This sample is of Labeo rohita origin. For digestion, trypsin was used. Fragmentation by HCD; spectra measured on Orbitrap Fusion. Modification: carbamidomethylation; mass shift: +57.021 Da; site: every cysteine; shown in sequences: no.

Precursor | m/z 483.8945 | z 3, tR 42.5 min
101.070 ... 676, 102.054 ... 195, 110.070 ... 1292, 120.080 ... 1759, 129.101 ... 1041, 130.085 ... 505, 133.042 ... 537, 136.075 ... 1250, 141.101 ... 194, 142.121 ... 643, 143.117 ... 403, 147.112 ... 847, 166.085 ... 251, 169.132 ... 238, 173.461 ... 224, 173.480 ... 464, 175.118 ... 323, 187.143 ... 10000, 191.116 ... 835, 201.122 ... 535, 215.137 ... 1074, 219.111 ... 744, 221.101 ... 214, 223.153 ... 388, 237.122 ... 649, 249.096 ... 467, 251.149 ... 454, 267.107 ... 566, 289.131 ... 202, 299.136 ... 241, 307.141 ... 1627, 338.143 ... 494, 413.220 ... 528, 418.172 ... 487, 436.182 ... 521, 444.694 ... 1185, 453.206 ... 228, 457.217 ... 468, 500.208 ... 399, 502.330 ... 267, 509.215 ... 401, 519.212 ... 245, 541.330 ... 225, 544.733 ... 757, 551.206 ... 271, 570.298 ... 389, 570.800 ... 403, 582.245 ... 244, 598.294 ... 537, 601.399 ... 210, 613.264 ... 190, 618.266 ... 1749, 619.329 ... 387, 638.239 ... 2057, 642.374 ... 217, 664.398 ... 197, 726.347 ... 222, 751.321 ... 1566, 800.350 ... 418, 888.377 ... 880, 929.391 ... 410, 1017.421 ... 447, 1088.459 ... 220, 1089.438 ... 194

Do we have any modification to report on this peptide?
Nope.

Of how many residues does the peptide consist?
Number of residues: 12.

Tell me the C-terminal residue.
It is lysine (K).

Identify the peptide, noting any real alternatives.
TIFAEHISDECK (confidence 0.99)

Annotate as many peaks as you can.
  102.054 imm E
  110.070 imm H
  120.080 imm F
  129.101 y1-H2O
  130.085 y1-NH3
  133.042 imm C(cam)
  147.112 y1
  187.143 a2
  191.116 internal FA-CO
  201.122 internal IS
  215.137 b2
  219.111 internal FA
  223.153 internal HI-CO
  249.096 internal EH-H2O
  251.149 internal HI
  267.107 internal EH
  289.131 y2-H2O
  307.141 y2
  338.143 internal AEH
  418.172 y3-H2O
  436.182 y3
  444.694 y7 2+
  453.206 internal HISD
  500.208 y8-H2O 2+
  509.215 y8 2+
  544.733 y9 2+
  551.206 y4
  618.266 y10 2+
  638.239 y5
  751.321 y6
  888.377 y7
  1017.421 y8
  1088.459 y9

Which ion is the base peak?
At m/z 187.143 the ion is a2, which denotes the first 2 residues (TI), charge 1+, minus CO.

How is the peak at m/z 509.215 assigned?
The ion at m/z 509.215 is y8 2+, corresponding to the last 8 residues (EHISDECK), charge 2+.

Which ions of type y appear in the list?
y1, y2, y3, y4, y5, y6, y7, y8, y9 and y10.

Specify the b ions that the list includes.
b2.